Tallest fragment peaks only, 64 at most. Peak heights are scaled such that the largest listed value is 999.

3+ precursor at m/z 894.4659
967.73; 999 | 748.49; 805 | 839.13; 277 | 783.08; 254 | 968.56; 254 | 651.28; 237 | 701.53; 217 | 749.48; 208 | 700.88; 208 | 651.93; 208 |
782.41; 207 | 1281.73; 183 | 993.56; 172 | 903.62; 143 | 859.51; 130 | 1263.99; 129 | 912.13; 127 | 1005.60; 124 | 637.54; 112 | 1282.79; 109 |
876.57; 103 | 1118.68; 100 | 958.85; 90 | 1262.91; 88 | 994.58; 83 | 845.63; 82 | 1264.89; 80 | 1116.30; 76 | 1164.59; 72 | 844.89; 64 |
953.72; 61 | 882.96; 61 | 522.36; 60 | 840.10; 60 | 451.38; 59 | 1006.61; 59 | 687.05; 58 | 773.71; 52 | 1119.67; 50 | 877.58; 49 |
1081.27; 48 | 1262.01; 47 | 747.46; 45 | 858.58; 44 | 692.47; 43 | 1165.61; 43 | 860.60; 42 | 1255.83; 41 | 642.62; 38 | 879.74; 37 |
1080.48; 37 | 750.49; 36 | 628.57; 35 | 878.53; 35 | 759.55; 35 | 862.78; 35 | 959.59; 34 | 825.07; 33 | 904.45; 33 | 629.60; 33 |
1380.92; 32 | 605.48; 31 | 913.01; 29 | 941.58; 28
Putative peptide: [TMTpro]-SNVC[Carbamidomethyl]IN[Deamidated]GNHVYLEQPEAK[TMTpro] - 95%
Modifications: a TMTpro tag on the N-terminus, carbamidomethylation on C4, deamidation on N6 and a TMTpro tag on K18
Elemental formula: C104[13C]14H187N27[15N]4O37S
Explained intensity: 65%
Protein match: Rab11 family-interacting protein 1 (RAB11FIP1, Q6WKZ4)
Organism: Homo sapiens
Order taken from the database: S1-V3, C4-N6, G7-N8, P15-E16
Peak annotations: 967.73 [b14²⁺] | 748.49 [y4] | 839.13 [b12²⁺] | 651.28 [b9²⁺ or y3] | 749.48 [y4 13C] | 700.88 [b10²⁺] | 782.41 [b11²⁺] | 1281.73 [y8] | 993.56 [b6] | 903.62 [b13²⁺] | 859.51 [y5-NH3] | 1005.60 [y6] | 1282.79 [y8 13C] | 876.57 [y5] | 1118.68 [y7] | 994.58 [b6 13C] | 1116.30 [b17²⁺] | 1164.59 [b8] | 844.89 [y12²⁺] | 522.36 [y2] | 451.38 [y1] | 1006.61 [y6 13C] | 1119.67 [y7 13C] | 877.58 [y5 13C] | 747.46 [b4-H2O] | 858.58 [y5-H2O] | 1165.61 [b8 13C] | 860.60 [y5-NH3 13C] | 759.55 [y10²⁺] | 1380.92 [y9] | 605.48 [b3]

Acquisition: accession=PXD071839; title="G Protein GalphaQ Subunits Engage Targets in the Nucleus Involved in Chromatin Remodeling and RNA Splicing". The sample originates from Homo sapiens. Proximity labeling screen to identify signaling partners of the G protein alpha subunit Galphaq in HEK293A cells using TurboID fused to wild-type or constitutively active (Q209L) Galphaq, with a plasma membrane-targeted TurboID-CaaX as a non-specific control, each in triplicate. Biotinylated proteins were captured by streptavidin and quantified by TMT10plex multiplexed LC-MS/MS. Conditions of this sample: strain: HEK293A; material: cells; extract: streptavidin pulldown of biotinylated proteins; multiplexed conditions: Galphaq(Q209L)-TurboID, Galphaq(wild type)-TurboID, TurboID-CaaX control. Digest: trypsin. Precursors were fragmented using CID; instrument: Orbitrap Fusion. Fragment masses are of low resolution, good to about 0.5 m/z.